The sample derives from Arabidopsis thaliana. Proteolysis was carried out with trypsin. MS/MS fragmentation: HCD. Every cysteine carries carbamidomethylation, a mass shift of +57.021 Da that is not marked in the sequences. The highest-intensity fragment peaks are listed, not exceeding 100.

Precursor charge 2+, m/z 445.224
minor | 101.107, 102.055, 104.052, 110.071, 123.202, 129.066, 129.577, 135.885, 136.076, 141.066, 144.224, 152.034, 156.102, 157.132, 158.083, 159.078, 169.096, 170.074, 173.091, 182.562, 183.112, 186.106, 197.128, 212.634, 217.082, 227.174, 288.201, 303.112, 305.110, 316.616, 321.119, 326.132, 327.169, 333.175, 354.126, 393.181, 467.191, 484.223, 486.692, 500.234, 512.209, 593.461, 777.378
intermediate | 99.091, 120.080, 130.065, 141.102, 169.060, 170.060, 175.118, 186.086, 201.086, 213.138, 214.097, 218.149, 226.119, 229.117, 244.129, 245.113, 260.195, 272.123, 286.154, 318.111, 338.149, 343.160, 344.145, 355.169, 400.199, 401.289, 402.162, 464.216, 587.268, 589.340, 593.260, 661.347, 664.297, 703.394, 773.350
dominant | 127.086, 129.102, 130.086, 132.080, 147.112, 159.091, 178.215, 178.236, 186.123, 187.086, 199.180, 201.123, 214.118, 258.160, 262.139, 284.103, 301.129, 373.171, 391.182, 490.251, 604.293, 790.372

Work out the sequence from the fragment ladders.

Since the precursor at m/z 445.224 has charge 2+, its neutral mass is 888.433 Da.

y series read C-terminus first; origin at water plus a proton (19.018):
y1 147.112: +128.094 = K
y2 262.139: +115.027 = D
y3 391.182: +129.043 = E
y4 490.251: +99.069 = V
y5 604.293: +114.042 = N
y6 790.372: +186.079 = W
Intact peptide (MH+) less the final y ion: 99.07 = V

b ladder from the N-terminus, baseline proton = 1.007:
b2 286.154: +285.147 = a gap, perhaps E + R, or V + W
b3 400.199: +114.045 = N

The peptide that matches is VWNVEDK, with a calculated mass of 888.434 Da.

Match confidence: firm, 99%
Peak annotations: 147.112 -> y1+, 262.139 -> y2+, 391.182 -> y3+, 490.251 -> y4+, 604.293 -> y5+, 790.372 -> y6+, 286.154 -> b2+, 400.199 -> b3+, 129.102 -> y1-H2O+, 130.086 -> y1-NH3+, 244.129 -> y2-H2O+, 245.113 -> y2-NH3+, 373.171 -> y3-H2O+, 587.268 -> y5-NH3+, 773.350 -> y6-NH3+, 258.160 -> a2+, 326.132 -> VED-H2O internal, 343.160 -> NVE internal, 344.145 -> VED internal, 101.107 -> imm(K), 102.055 -> imm(E), 159.091 -> imm(W)